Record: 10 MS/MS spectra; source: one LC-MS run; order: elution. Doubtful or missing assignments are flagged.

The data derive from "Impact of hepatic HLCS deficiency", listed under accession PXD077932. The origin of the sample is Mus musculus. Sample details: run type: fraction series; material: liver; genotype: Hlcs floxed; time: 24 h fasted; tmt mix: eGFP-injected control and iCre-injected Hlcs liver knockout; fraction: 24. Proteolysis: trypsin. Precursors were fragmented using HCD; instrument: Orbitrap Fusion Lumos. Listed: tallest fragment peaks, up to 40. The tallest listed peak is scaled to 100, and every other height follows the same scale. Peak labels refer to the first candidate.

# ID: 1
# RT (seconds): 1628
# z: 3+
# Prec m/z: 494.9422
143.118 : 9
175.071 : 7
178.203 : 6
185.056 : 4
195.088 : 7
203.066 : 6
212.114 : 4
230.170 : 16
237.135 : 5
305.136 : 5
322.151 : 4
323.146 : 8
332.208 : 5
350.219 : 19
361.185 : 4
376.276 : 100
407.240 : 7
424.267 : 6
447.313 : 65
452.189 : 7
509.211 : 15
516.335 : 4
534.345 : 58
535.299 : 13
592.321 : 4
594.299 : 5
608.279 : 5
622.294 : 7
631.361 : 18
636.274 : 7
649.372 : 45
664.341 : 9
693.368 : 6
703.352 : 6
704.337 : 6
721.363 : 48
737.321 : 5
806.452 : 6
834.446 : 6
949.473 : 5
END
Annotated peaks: 376.276 y1; 447.313 y2; 534.345 y3; 649.372 y4; 350.219 b3; 407.240 b4; 535.299 b5; 664.341 b6; 721.363 b7; 361.185 b7^2; 834.446 b8; 949.473 b9; 516.335 y3-18; 631.361 y4-18; 332.208 b3-18; 703.352 b7-18; 704.337 b7-17; 693.368 a7; 806.452 a8; 175.071 internal DS-28; 185.056 internal DS-18; 195.088 internal HG; 203.066 internal DS; 237.135 internal VH; 323.146 internal HGQ; 452.189 internal HGQE; 230.170 cleaved tag
Match: LVHGQEGLDSAK(tmt) 99%
Bond coverage: 9 of 11
From protein: Tyrosine--tRNA ligase, mitochondrial (Yars2, Q8BYL4)
Position in protein: 351-362

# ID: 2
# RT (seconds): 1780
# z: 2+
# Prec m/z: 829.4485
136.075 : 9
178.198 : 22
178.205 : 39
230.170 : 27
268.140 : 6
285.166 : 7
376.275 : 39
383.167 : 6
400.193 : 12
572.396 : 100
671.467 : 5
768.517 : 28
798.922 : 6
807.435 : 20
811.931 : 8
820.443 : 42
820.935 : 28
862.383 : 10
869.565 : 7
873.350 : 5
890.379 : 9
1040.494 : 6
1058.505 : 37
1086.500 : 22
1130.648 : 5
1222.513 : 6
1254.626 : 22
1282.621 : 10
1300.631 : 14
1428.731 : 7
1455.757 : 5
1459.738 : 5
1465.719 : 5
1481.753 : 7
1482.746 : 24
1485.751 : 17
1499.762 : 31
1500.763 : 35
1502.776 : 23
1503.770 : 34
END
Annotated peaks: 376.275 y1; 572.396 y3; 671.467 y4; 768.517 y5; 869.565 y6; 1130.648 y8; 285.166 b2; 400.193 b3; 890.379 b7; 1086.500 b9; 1282.621 b11; 268.140 b2-17; 383.167 b3-17; 873.350 b7-17; 862.383 a7; 1058.505 a9; 1254.626 a11; 820.443 p-18^2; 820.935 p-17^2; 230.170 cleaved tag
Match: QRDQTC(cam)TPVPVK(tmt) 99%
Bond coverage: 8 of 11
From protein: Dihydropyrimidinase (Dpys, Q9EQF5)
Position in protein: 478-489

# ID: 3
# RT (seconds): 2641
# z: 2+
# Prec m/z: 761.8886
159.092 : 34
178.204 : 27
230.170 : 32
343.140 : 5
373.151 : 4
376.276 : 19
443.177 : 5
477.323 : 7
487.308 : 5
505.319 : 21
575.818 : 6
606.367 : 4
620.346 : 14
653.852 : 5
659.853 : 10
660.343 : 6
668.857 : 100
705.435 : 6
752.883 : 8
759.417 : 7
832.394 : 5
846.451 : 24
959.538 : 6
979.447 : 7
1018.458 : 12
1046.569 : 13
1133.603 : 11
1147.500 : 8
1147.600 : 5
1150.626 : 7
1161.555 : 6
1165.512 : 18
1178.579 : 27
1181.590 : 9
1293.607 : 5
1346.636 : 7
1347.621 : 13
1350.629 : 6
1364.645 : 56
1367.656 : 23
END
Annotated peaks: 376.276 y1; 505.319 y2; 620.346 y3; 1150.626 y8; 575.818 y8^2; 668.857 y9^2; 373.151 b3; 1018.458 b9; 1147.500 b10; 487.308 y2-18; 759.417 y4-17; 846.451 y5-17; 959.538 y6-17; 1046.569 y7-17; 1133.603 y8-17; 659.853 y9-18^2; 660.343 y9-17^2; 752.883 p-18^2; 159.092 Imm-W; 230.170 cleaved tag
Match: ADWSSLSRDEK(tmt) 99%
Bond coverage: 5 of 10
From protein: Cytochrome c oxidase subunit 4 isoform 1, mitochondrial (Cox4i1, P19783)
Position in protein: 68-78

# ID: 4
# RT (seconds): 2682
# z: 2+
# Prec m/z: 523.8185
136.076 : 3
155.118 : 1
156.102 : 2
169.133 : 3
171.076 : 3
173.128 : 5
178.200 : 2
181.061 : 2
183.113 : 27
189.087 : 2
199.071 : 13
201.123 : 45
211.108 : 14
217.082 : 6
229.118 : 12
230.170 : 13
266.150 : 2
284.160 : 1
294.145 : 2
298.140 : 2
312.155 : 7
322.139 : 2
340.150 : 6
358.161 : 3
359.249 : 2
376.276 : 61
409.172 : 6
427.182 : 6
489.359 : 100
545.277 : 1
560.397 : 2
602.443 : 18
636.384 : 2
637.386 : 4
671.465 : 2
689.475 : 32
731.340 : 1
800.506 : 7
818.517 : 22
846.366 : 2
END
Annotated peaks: 376.276 y1; 489.359 y2; 602.443 y3; 689.475 y4; 818.517 y5; 229.118 b2; 358.161 b3; 359.249 y1-17; 671.465 y4-18; 800.506 y5-18; 211.108 b2-18; 340.150 b3-18; 427.182 b4-18; 201.123 a2; 189.087 internal ES-28; 199.071 internal ES-18; 217.082 internal ES; 230.170 cleaved tag
Match: EVESILK(tmt) 50%; else EVESLIK(tmt) 50%
Mass alone cannot separate the I and L versions.

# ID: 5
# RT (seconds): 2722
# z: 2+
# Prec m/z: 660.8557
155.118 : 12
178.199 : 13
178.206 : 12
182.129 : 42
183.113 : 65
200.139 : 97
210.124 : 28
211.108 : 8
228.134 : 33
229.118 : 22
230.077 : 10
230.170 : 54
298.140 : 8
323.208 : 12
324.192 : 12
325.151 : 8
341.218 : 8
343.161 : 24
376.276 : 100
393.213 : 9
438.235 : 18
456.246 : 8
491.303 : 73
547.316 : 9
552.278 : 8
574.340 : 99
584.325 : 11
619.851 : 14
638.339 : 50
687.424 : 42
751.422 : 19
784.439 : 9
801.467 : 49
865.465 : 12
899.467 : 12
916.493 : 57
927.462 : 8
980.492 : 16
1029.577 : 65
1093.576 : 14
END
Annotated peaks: 376.276 y1; 491.303 y2; 638.339 y3; 751.422 y4; 865.465 y5; 980.492 y6; 1093.576 y7; 228.134 b2; 341.218 b3; 456.246 b4; 574.340 y3-64; 687.424 y4-64; 801.467 y5-64; 916.493 y6-64; 1029.577 y7-64; 210.124 b2-18; 211.108 b2-17; 323.208 b3-18; 324.192 b3-17; 438.235 b4-18; 552.278 b5-18; 200.139 a2; 229.118 internal LD; 230.077 internal DN; 343.161 internal LDN; 230.170 cleaved tag
Match: QVLDNLM(ox)DK(tmt) 99%
Bond coverage: 7 of 8
From protein: Ras association (RalGDS/AF-6) and pleckstrin homology domains 1 (Raph1, F2Z3U3)
Position in protein: 296-304

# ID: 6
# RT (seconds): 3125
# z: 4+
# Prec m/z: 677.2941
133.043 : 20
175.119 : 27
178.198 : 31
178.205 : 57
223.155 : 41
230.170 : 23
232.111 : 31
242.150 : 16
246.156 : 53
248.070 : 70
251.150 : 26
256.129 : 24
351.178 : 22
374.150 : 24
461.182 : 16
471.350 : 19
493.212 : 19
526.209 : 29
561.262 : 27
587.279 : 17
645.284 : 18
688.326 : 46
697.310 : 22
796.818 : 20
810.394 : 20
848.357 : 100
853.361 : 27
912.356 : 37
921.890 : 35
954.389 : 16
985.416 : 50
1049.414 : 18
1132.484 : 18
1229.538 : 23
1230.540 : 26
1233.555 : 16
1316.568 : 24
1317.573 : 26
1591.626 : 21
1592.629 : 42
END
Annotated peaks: 175.119 y1; 246.156 y2; 912.356 y7; 1049.414 y8; 242.150 b3; 587.279 y5-64; 688.326 y6-64; 848.357 y7-64; 985.416 y8-64; 1132.484 y9-64; 1229.538 y10-64; 1316.568 y11-64; 1591.626 y13-64; 133.043 Imm-C(cam); 1230.540 y10-64 13C; 1317.573 y11-64 13C
Match: GAISC(cam)VNVHIC(cam)DSPFHC(cam)TM(ox)EEAR 60%

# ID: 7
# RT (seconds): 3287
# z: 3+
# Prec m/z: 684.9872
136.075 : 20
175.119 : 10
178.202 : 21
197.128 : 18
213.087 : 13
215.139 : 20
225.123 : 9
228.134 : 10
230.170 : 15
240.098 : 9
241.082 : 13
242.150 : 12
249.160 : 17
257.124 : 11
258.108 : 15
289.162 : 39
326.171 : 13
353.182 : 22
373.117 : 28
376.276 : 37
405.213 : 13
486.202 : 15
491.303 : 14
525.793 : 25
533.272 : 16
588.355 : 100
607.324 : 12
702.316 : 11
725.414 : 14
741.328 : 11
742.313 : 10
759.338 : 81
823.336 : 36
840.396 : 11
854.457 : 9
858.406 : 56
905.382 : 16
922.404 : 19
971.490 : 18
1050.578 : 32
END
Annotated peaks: 175.119 y1; 289.162 y2; 823.336 y7; 922.404 y8; 405.213 b3; 533.272 b4; 905.382 b7; 702.316 y6-64; 759.338 y7-64; 858.406 y8-64; 971.490 y9-64; 249.160 a2; 373.117 internal PDC(cam); 486.202 internal PDC(cam)L; 136.075 Imm-Y
Match: YLQQPDC(cam)LLVGTNM(ox)DNR 90%
Bond coverage: 7 of 16
From protein: Glycerol-3-phosphate phosphatase (Pgp, Q8CHP8)
Position in protein: 187-203

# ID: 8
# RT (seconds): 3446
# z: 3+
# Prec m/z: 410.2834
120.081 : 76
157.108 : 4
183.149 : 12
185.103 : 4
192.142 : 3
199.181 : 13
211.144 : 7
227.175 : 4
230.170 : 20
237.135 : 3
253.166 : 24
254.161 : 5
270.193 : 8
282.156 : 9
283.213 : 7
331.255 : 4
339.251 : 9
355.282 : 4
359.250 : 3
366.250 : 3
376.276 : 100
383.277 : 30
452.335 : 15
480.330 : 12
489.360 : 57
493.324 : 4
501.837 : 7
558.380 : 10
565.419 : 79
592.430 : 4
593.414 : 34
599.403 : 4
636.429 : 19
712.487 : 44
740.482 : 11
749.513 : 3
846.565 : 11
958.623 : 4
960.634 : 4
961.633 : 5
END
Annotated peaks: 376.276 y1; 489.360 y2; 636.429 y3; 749.513 y4; 846.565 y5; 501.837 y6^2; 558.380 y7^2; 227.175 b2; 383.277 b3; 192.142 b3^2; 480.330 b4; 593.414 b5; 740.482 b6; 359.250 y1-17; 493.324 y6-17^2; 366.250 b3-17; 199.181 a2; 355.282 a3; 452.335 a4; 565.419 a5; 712.487 a6; 183.149 internal PI-28; 211.144 internal PI; 254.161 internal RP; 270.193 internal IR; 120.081 Imm-F; 230.170 cleaved tag
Match: IIRPIFLK(tmt) 50%; else LLRPLFIK(tmt) 50%
Mass alone cannot separate the I and L versions.

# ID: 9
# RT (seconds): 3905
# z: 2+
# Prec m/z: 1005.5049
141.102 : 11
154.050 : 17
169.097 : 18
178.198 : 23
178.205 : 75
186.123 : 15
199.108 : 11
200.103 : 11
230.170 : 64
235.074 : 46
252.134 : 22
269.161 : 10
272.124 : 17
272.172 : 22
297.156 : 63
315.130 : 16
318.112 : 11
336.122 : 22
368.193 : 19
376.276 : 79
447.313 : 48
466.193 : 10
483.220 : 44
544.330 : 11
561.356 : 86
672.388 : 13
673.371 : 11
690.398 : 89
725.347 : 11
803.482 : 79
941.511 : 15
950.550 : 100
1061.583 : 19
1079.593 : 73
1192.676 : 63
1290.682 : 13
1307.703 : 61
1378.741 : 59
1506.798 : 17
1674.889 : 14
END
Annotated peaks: 376.276 y1; 447.313 y2; 561.356 y3; 690.398 y4; 803.482 y5; 950.550 y6; 1079.593 y7; 1192.676 y8; 1307.703 y9; 1378.741 y10; 1506.798 y11; 1674.889 y13; 235.074 b2; 336.122 b3; 544.330 y3-17; 672.388 y4-18; 673.371 y4-17; 1061.583 y7-18; 1290.682 y9-17; 272.124 b3-64; 318.112 b3-18; 141.102 internal PA-28; 169.097 internal PA; 199.108 internal TP; 200.103 internal AQ; 297.156 internal PAQ; 315.130 internal QAD; 368.193 internal PAQA; 483.220 internal PAQAD; 230.170 cleaved tag
Match: SM(ox)TPAQADLEFLENAK(tmt) 99%
Bond coverage: 13 of 15
From protein: Protein 4.1 (Epb41, P48193)
Position in protein: 377-392

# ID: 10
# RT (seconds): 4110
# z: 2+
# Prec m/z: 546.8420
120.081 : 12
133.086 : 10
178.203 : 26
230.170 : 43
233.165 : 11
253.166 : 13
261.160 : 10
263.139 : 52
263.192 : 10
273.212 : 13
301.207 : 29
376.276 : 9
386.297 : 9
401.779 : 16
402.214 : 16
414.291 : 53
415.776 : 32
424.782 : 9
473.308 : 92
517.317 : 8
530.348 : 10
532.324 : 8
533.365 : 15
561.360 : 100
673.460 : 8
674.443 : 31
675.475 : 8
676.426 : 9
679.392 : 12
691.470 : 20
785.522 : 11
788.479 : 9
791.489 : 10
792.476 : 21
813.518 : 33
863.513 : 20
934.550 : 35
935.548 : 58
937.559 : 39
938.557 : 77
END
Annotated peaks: 263.139 y2; 532.324 y4; 679.392 y5; 792.476 y6; 301.207 b1; 414.291 b2; 561.360 b3; 674.443 b4; 415.776 b5^2; 402.214 y3-17; 813.518 b5-17; 273.212 a1; 386.297 a2; 533.365 a3; 233.165 internal LF-28; 261.160 internal LF; 530.348 internal LFIR; 120.081 Imm-F; 230.170 cleaved tag
Match: (tmt)-ALFIRPF 98%
Bond coverage: 5 of 6
From protein: ATP-binding cassette sub-family F member 2 (Abcf2, Q99LE6)
Position in protein: 247-253
Termini: one end was not made by the enzyme